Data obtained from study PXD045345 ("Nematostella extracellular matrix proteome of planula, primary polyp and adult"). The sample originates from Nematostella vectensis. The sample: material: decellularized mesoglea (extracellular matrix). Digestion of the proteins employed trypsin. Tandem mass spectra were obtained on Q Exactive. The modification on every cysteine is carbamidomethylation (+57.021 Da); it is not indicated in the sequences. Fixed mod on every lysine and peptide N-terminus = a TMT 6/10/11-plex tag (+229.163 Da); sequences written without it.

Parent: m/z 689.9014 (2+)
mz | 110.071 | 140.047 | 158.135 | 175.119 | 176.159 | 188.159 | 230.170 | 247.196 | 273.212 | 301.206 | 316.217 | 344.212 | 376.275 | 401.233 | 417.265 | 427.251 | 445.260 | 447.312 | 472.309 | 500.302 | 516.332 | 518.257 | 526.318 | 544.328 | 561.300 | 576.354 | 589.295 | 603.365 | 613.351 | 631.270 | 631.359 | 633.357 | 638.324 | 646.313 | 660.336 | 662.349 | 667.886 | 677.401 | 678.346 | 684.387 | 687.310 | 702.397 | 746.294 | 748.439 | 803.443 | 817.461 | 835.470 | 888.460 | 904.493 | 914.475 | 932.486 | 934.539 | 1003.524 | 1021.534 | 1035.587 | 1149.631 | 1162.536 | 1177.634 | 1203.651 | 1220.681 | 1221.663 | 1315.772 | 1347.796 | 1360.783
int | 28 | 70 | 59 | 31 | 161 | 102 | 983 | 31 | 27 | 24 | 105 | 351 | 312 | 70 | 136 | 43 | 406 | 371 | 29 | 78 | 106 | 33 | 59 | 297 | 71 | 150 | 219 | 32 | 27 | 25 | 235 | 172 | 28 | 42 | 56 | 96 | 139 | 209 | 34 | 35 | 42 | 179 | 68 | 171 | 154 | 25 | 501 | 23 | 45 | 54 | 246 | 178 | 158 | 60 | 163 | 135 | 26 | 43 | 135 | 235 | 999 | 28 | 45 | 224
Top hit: NTVSATEAK [very high]
Modified residues: only the fixed ones
Error: +0.9 ppm
Explained intensity: 61%
Cleavages seen: 8 of 8
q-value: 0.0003
From protein: Oxysterol-binding protein (NEMVEDRAFT_v1g159961, A7RL46)
Location: 391-399
Order not shown by the fragments: none
Fragment annotation: 376.275 y(1); 447.312 y(2); 576.354 y(3); 677.401 y(4); 748.439 y(5); 835.470 y(6); 934.539 y(7); 1035.587 y(8); 344.212 b(1); 445.260 b(2); 544.328 b(3); 631.359 b(4); 702.397 b(5); 803.443 b(6); 932.486 b(7); 1003.524 b(8); 817.461 y(6)-H2O; 427.251 b(2)-H2O; 526.318 b(3)-H2O; 613.351 b(4)-H2O; 684.387 b(5)-H2O; 914.475 b(7)-H2O; 316.217 a(1); 417.265 a(2); 516.332 a(3); 603.365 a(4); 904.493 a(7); 230.170 tag ion